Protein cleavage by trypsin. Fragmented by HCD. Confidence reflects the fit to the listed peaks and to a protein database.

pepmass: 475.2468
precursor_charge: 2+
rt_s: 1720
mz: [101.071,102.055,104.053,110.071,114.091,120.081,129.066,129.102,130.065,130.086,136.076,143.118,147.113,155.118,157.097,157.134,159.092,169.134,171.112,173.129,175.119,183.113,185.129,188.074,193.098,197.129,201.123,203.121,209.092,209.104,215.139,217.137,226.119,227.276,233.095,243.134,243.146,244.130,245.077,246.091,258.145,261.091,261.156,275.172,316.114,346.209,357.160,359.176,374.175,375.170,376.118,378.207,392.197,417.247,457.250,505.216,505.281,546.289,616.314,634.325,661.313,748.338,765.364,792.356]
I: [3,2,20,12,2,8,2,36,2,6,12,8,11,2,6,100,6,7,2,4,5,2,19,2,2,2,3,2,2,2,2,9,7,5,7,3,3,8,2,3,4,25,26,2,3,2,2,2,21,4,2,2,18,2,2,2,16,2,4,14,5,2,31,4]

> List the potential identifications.
AIMELMNK, secure

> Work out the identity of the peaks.
147.113 y1; 261.156 y2; 392.197 y3; 505.281 y4; 634.325 y5; 765.364 y6; 185.129 b2; 129.102 y1-H2O; 130.086 y1-NH3; 243.146 y2-H2O; 244.130 y2-NH3; 375.170 y3-NH3; 616.314 y5-H2O; 748.338 y6-NH3; 157.134 a2; 215.139 internal EL-CO; 233.095 internal ME-CO; 243.134 internal EL; 246.091 internal MN; 261.091 internal ME; 359.176 internal LMN; 374.175 internal IME; 505.216 internal MELM; 102.055 imm. E; 104.053 imm. M

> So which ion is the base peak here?
Peak at m/z 157.134, assigned a2: the first 2 residues (AI), charge 1+, minus CO.

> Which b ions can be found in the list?
b2.

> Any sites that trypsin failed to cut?
Count: 0.